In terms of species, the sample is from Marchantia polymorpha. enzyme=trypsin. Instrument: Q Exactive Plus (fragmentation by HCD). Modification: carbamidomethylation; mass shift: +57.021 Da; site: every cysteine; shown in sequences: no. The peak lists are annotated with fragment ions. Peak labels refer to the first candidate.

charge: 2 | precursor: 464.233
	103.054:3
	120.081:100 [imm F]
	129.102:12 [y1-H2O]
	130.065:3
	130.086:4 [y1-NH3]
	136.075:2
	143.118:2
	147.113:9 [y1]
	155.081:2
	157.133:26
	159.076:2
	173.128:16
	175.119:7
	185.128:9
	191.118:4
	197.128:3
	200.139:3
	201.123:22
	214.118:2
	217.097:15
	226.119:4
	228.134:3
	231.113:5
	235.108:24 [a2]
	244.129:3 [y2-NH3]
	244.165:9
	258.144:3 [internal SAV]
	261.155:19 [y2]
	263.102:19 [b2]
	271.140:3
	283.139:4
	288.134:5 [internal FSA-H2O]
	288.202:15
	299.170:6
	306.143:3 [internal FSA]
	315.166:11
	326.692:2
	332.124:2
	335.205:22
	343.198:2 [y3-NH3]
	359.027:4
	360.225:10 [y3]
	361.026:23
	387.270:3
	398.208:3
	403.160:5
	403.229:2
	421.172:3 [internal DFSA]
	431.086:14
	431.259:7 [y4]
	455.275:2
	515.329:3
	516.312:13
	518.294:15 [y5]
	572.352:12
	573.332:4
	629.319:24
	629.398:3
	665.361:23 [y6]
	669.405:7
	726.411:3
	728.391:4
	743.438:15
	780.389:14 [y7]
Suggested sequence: FDFSAVNK, probability 99%
Chemical formula: C43H62N10O13 | Calculated mass: 926.4498 Da | Backbone bonds with an ion: 7 of 7 | Residues the ladder does not order: none
Further peaks fit a co-eluting peptide: ALNLGVNVK/2 at m/z 464.29, with 185.128 is b2 | 299.170 is b3 | 516.312 is y5 | 629.398 is y6 | 743.438 is y7